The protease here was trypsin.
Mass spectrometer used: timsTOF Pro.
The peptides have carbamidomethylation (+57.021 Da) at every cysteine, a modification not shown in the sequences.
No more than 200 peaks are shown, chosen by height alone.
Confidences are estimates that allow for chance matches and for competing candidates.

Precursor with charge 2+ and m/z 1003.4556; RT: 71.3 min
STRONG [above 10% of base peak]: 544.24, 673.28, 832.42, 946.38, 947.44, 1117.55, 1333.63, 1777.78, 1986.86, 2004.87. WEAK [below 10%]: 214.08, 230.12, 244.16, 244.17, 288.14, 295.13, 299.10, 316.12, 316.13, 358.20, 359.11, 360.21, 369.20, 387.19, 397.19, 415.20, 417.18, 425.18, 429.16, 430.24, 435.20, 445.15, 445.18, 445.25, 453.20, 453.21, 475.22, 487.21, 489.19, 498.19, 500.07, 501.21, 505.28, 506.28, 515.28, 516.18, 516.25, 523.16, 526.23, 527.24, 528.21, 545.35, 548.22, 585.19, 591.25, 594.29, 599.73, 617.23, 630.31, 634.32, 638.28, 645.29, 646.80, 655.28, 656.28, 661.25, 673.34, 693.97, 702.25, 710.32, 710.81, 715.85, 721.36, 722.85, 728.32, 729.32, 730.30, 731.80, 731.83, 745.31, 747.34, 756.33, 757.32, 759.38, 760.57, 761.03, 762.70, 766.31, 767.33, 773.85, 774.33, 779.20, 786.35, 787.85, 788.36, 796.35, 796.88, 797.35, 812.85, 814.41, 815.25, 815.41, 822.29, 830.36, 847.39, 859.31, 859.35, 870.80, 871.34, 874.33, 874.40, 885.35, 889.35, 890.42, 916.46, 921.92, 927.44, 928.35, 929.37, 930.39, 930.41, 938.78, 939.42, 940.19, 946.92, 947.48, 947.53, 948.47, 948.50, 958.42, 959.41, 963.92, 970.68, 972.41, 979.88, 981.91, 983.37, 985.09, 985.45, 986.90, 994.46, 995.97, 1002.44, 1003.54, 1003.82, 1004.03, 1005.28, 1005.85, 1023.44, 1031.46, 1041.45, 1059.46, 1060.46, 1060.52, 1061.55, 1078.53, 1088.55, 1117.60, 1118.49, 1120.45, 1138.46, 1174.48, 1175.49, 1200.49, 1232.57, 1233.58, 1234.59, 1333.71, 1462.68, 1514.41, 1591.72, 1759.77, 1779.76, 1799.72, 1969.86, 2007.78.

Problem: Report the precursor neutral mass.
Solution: 2004.897 Da [(m/z − 1.00728) × 2].

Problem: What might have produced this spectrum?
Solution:
1) EVWEETDGLDPTEFNPK: secure

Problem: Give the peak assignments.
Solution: y2 at 244.17, y3 at 358.20, y4 at 505.28, y5 at 634.32, y7 at 832.42, y8 at 947.44, y9 at 1060.52, y10 at 1117.55, y11 at 1232.57, y12 at 1333.63, y13 at 1462.68, y13++ at 731.83, y14 at 1591.72, y14++ at 796.35, y15 at 1777.78, b3 at 415.20, b4 at 544.24, b5 at 673.28, b6 at 774.33, b7 at 889.35, b8 at 946.38, b9 at 1059.46, b10 at 1174.48, y7-H2O at 814.41, y8-NH3 at 930.41, y14-NH3++ at 787.85, y15-H2O at 1759.77, b3-H2O at 397.19, b4-H2O at 526.23, b5-H2O at 655.28, b6-H2O at 756.33, b7-H2O at 871.34, b8-H2O at 928.35, b9-H2O at 1041.45, a5 at 645.29, a9 at 1031.46, p-H2O++ at 994.46, internal PTEF at 475.22, y14-NH3++ isotope at 788.36, y7-H2O isotope at 815.41, b9 isotope at 1060.46, y11 isotope at 1233.58, y11 2nd isotope at 1234.59

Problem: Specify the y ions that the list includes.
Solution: y2, y3, y4, y5, y7, y8, y9, y10, y11, y12, y13, y14 and y15.